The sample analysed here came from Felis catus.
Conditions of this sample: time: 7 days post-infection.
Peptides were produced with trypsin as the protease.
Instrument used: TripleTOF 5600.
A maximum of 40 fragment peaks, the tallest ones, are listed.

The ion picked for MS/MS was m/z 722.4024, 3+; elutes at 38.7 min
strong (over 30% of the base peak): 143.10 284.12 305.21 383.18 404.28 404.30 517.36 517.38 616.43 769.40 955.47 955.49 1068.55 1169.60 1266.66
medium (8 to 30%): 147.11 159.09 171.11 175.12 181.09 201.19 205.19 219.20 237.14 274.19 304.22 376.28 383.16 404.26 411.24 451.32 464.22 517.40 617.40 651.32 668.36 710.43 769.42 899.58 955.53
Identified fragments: 175.12 [y(1) +R]; 274.19 [y(2) +V]; 411.24 [y(3) +H]; 668.36 [y(5) +QE]; 769.40 [y(6) +T]; 955.47 [y(7) +W]; 1068.55 [y(8) +L]; 1169.60 [y(9) +T]; 1266.66 [y(10) +P]; 404.28 [b(1) +[iTRAQ8plex]-V]; 517.36 [b(2) +I]; 616.43 [b(3) +V]; 651.32 [y(5)-NH3]; 376.28 [a(1)]; 237.14 [int HV]; 284.12 [int PAD]; 159.09 [imm W]; 305.21 [tag ion]
Top hit: [iTRAQ8plex]-VIVPADPTLWTQEHVR
Confidence: almost certain
Mass error: -4.3 ppm
Cleavages seen: 12 of 15
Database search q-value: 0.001
From protein: Fli-1 proto-oncogene, ETS transcription factor (FLI1, A0ABI7YPB1)
Taxon: Felis catus